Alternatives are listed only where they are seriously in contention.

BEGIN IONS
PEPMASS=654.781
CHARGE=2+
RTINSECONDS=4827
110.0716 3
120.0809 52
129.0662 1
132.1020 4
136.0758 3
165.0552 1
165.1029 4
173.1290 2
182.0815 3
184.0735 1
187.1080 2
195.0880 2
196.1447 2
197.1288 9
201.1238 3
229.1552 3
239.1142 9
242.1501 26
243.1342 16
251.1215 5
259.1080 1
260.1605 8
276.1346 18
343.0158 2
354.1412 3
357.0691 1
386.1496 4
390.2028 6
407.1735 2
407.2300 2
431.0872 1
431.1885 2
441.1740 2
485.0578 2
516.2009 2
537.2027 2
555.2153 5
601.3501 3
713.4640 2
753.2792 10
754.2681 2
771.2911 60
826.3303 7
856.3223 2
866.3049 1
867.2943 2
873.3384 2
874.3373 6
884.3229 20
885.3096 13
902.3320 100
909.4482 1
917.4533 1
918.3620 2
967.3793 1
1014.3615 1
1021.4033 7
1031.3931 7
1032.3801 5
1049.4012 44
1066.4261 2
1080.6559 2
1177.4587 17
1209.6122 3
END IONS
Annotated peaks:
  132.10 y1
  260.16 y2
  407.23 y3
  239.11 b2
  354.14 b3
  441.17 b4
  555.22 b5
  771.29 b7
  386.15 b7++
  902.33 b8
  1049.40 b9
  1177.46 b10
  242.15 y2-H2O
  243.13 y2-NH3
  390.20 y3-NH3
  537.20 b5-H2O
  753.28 b7-H2O
  754.27 b7-NH3
  884.32 b8-H2O
  885.31 b8-NH3
  1031.39 b9-H2O
  1032.38 b9-NH3
  516.20 b9-H2O++
  874.34 a8
  1021.40 a9
  276.13 internal FQ
  407.17 internal MFQ
  110.07 imm(H)
  120.08 imm(F)
Candidate sequences:
1. THDSNTDMFQI (99%)
From protein: E3 ubiquitin-protein ligase pellino homolog 1 (PELI1, Q96FA3)
Measured neutral mass: 1307.547 Da

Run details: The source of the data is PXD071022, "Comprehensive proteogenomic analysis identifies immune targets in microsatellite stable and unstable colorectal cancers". Sampled organism(s): Homo sapiens. Recorded for this sample: material: primary tumor tissue (colon); clinical group: colorectal adenocarcinoma; extract: HLA class I peptides (W6/32 immunoprecipitation). Protease: none. MS instrument: Orbitrap Ascend.